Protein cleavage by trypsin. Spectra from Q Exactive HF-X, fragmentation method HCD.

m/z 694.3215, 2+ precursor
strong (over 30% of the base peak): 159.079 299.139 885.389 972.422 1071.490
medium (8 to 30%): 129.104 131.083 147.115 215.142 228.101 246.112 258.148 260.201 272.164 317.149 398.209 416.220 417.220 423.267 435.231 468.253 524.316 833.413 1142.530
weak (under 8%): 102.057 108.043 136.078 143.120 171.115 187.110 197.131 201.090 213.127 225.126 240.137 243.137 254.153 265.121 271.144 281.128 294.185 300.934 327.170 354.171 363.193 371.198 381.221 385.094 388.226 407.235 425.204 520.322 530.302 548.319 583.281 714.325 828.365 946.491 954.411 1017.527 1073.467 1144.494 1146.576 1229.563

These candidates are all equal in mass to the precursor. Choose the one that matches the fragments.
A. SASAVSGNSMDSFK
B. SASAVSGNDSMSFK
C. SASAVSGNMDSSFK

SASAVSGNMDSSFK, listed as C. Matched b and y ions: 13 for A, 13 for B and 15 for C.

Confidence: very high, 99%
Labelled peaks: 129.104 [y1-H2O], 131.083 [a2], 143.120 [int. AV-CO], 147.115 [y1], 159.079 [b2], 171.115 [int. AV], 187.110 [int. VS], 228.101 [b3-H2O], 240.137 [int. SAV-H2O], 246.112 [b3], 258.148 [int. SAV], 294.185 [y2], 299.139 [b4-H2O], 317.149 [b4], 381.221 [y3], 388.226 [a5], 398.209 [b5-H2O], 416.220 [b5], 468.253 [y4], 583.281 [y5], 714.325 [y6], 828.365 [y7], 885.389 [y8], 954.411 [y9-H2O], 972.422 [y9], 1071.490 [y10], 1142.530 [y11], 1229.563 [y12]